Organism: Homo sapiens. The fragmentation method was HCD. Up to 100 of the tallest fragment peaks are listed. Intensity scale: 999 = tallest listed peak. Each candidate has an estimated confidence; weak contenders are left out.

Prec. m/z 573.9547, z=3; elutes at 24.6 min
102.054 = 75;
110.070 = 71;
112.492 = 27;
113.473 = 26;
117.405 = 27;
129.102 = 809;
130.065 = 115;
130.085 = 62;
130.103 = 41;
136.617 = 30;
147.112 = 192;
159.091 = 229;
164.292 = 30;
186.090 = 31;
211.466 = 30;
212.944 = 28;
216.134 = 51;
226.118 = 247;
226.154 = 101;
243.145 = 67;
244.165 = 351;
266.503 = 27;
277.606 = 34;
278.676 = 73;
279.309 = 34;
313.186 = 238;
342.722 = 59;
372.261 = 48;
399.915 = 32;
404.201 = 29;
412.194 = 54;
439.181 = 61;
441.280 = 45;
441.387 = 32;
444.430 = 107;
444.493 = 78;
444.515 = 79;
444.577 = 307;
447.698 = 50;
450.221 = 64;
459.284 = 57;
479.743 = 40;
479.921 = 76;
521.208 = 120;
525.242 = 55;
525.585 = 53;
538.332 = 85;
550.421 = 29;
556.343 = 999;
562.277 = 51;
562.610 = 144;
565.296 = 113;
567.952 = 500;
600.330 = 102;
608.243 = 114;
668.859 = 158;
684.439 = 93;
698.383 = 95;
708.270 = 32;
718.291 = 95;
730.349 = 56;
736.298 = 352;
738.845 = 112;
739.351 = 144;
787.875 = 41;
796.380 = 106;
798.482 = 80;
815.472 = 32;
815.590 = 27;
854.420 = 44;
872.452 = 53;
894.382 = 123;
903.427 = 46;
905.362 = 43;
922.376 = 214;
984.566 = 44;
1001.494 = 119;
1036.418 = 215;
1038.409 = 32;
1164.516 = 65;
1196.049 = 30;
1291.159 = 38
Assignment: (pyro)-QGGGTHSQWNKPSKPK (almost certain, 99%)
Modifications: cyclisation to pyroglutamate on the N-terminus
Formula: C75H114N24O23
Error: -3.8 ppm
Share of listed intensity explained: 66%
Taxon: Homo sapiens
Ions assigned:
mz,ion
147.112,y1
244.165,y2
372.261,y3
556.343,y5
278.676,y5^2
684.439,y6
342.722,y6^2
798.482,y7
984.566,y8
600.330,y10^2
668.859,y11^2
521.208,b6
608.243,b7
736.298,b8
922.376,b9
1036.418,b10
1164.516,b11
738.845,b14^2
129.102,y1-H2O
130.085,y1-NH3
226.154,y2-H2O
441.280,y4-H2O
538.332,y5-H2O
718.291,b8-H2O
905.362,b9-NH3
894.382,a9
567.952,p-H2O^3
216.134,internal SK
243.145,internal NK
313.186,internal KPS
110.070,Imm-H
159.091,Imm-W
739.351,b14^2 isotope